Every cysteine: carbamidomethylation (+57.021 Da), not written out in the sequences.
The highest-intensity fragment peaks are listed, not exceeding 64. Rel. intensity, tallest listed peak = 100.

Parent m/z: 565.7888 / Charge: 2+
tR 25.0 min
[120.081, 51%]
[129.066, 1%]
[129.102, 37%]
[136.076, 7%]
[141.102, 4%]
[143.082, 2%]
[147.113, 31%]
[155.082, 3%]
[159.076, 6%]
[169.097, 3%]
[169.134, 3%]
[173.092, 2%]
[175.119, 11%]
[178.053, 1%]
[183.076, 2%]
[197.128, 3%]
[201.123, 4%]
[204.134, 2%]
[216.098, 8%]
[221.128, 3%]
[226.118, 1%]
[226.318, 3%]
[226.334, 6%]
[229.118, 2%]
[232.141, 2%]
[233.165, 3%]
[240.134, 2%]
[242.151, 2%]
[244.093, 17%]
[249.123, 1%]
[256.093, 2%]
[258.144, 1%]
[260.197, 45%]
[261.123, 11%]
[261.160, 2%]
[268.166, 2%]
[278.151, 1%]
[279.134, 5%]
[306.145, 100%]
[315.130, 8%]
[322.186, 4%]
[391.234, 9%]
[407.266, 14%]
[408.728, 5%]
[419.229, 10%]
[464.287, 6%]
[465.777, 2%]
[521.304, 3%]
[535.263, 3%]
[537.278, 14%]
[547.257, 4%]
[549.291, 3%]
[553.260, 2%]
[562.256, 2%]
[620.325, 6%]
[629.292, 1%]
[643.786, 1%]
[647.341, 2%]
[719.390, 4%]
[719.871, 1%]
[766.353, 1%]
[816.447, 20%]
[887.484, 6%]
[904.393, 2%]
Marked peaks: 147.11: y1, 549.29: y5, 620.33: y6, 719.39: y7, 816.45: y8, 408.73: y8++, 887.48: y9, 244.09: b2, 315.13: b3, 129.10: y1-H2O, 216.10: a2, 240.13: VAS-H2O internal, 258.14: VAS internal, 268.17: APV internal
Likeliest peptide: NEAPVASESVK
ID confidence: very high, 99%
Other candidates: -
Formula: C47H79N13O19 | Error: +1.4 ppm | Organism: Rattus norvegicus | Precursor neutral mass: 1129.563 Da

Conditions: This one is from Rattus norvegicus. Recorded for this sample: strain: Brown Norway; material: visual cortex. Enzyme used for proteolysis: trypsin. Instrument for these spectra: Orbitrap Exploris 480.